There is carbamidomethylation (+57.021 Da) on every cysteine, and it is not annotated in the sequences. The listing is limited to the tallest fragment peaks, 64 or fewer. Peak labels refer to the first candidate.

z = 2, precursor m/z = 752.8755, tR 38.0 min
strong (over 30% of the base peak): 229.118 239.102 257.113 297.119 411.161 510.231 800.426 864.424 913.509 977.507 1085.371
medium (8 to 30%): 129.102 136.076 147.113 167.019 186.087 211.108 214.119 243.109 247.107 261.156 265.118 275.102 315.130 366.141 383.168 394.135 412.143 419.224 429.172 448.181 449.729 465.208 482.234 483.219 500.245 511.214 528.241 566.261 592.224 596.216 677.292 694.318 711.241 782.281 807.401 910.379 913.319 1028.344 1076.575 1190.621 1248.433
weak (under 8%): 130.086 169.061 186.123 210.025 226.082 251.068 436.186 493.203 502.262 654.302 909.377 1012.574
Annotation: 147.113 y1 | 261.156 y2 | 419.224 y4 | 566.261 y5 | 694.318 y6 | 807.401 y7 | 864.424 y8 | 977.507 y9 | 1076.575 y10 | 1190.621 y11 | 315.130 b3 | 429.172 b4 | 528.241 b5 | 129.102 y1-18 | 130.086 y1-17 | 502.262 y5-64 | 677.292 y6-17 | 800.426 y8-64 | 913.509 y9-64 | 1012.574 y10-64 | 169.061 b2-18 | 297.119 b3-18 | 411.161 b4-18 | 412.143 b4-17 | 510.231 b5-18 | 511.214 b5-17 | 500.245 a5 | 186.087 internal-GQ | 186.123 internal-NV-28 | 214.119 internal-NV | 243.109 internal-QN
Potential peptides:
- EGQNVIGLQM[+15.9949]GTNK | 65%
- EGQNVIGIQM[+15.9949]GTNK | 35%
I/L variants: identical fragment masses.

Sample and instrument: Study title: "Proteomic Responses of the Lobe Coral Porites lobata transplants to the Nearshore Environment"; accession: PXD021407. The biological source of the sample is Porites lobata. Reciprocal transplant experiment with lobe coral colonies from a polluted nearshore site and a less polluted offshore site, testing whether the populations are locally adapted. Fragments of three colonies per population were back- or cross-transplanted for 30 days (4 origin-by-site treatments) and the coral host proteome was compared. The proteins had been digested by trypsin. Tandem mass spectra were obtained on Q Exactive by means of HCD fragmentation.